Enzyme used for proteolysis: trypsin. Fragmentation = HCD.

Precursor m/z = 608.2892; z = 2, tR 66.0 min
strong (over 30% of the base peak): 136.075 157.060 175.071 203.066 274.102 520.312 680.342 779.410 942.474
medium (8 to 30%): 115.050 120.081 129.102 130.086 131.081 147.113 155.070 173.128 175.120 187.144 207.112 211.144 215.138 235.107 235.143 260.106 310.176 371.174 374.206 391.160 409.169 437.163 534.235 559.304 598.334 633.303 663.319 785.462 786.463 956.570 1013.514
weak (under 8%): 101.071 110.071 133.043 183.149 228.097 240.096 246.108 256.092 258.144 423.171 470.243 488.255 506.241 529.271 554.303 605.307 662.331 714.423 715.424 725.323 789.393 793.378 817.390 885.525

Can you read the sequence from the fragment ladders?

With m/z 608.2892 and charge 2+, the precursor has a neutral mass of 1214.564 Da.

With water plus a proton (19.018) as the starting point, the y ladder from the C-terminus reads:
y1 147.113: +128.095 = K
y2 310.176: +163.063 = Y
y4 520.312: +210.136 = a gap that fits L/I + P (order open)
y5 680.342: +160.030 = C(+57.02)
y6 779.410: +99.068 = V
y7 942.474: +163.064 = Y
y8 1013.514: +71.040 = A
MH+ - last y ion: 202.06 = a gap that fits D + S (order open)

b ladder from the N-terminus, baseline proton = 1.007:
b2 203.066: +202.059 = a gap that fits A + M, or D + S (order open)
b3 274.102: +71.036 = A
b4 437.163: +163.061 = Y

Putting the steps together: <202.059>AYVC[+57.0215]<210.136>YK. This is not a full sequence.

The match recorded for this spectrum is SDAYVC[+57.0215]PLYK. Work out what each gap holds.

202.059: SD, 202.059 by calculation
210.136: PL, 210.137 by calculation
The peptide's calculated mass is 1214.564 Da.

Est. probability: 0.99
Ion assignments: y1-18 (129.10), y1-17 (130.09), imm. C(cam) (133.04), imm. Y (136.08), y1 (147.11), a2 (175.07), internal PL-28 (183.15), b2 (203.07), internal AY-28 (207.11), internal PL (211.14), internal AY (235.11), a3 (246.11), b3-18 (256.09), internal VC[+57.0215] (260.11), b3 (274.10), y2 (310.18), internal C[+57.0215]PL (371.17), internal PLY (374.21), a4 (409.17), internal YVC[+57.0215] (423.17), b4 (437.16), internal VC[+57.0215]PL (470.24), y4 (520.31), internal C[+57.0215]PLY (534.24), y5-17 (663.32), y5 (680.34), y6 (779.41), y7 (942.47), y8 (1013.51)